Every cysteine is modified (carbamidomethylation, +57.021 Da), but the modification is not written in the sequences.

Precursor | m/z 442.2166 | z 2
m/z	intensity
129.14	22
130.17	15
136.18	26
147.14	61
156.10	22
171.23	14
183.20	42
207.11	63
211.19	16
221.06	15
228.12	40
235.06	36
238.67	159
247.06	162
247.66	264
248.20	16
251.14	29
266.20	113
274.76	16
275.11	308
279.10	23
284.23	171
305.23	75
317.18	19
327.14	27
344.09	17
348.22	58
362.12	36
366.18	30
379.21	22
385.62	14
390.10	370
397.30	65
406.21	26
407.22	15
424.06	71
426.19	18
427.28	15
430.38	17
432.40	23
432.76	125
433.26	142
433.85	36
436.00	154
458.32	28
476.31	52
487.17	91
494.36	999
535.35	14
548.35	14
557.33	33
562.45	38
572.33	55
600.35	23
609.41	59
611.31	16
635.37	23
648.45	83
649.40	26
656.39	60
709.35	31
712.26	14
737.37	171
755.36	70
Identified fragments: 147.14 = y1 +K; 284.23 = y2 +H; 397.30 = y3 +I; 494.36 = y4 +P; 247.66 = y4²⁺; 609.41 = y5 +D; 305.23 = y5²⁺; 275.11 = b2 +[-17.0265]-QY; 390.10 = b3 +D; 487.17 = b4 +P; 600.35 = b5 +I; 737.37 = b6 +H; 129.14 = y1-H2O; 266.20 = y2-H2O; 379.21 = y3-H2O; 476.31 = y4-H2O; 247.06 = a2; 362.12 = a3; 572.33 = a5; 709.35 = a6; 433.26 = prec-H2O²⁺; 136.18 = imm Y
Top hit: [-17.0265]-QYDPIHK 99%
Modified residues: cyclisation to pyroglutamate on the N-terminus; Calculated monoisotopic mass: 882.4236 Da; Precursor mass error: -5.6 ppm; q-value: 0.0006; Protein: ATP synthase subunit beta (AB1Y20_021215, A0AB34JI36); Protein positions: 138-144; Taxon: Prymnesium parvum

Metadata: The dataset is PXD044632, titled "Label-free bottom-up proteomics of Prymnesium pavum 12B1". Source species: Prymnesium parvum. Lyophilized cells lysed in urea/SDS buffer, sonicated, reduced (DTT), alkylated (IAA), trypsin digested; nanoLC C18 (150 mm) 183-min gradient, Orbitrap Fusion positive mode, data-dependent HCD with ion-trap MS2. Recorded for this sample: strain: 12B1; material: lyophilized cell pellet; extract: tryptic peptides (urea/SDS lysate). Proteolysis: trypsin. Spectra were recorded on Orbitrap Fusion using CID fragmentation. Fragments were measured at unit resolution, so match them within 0.5 m/z.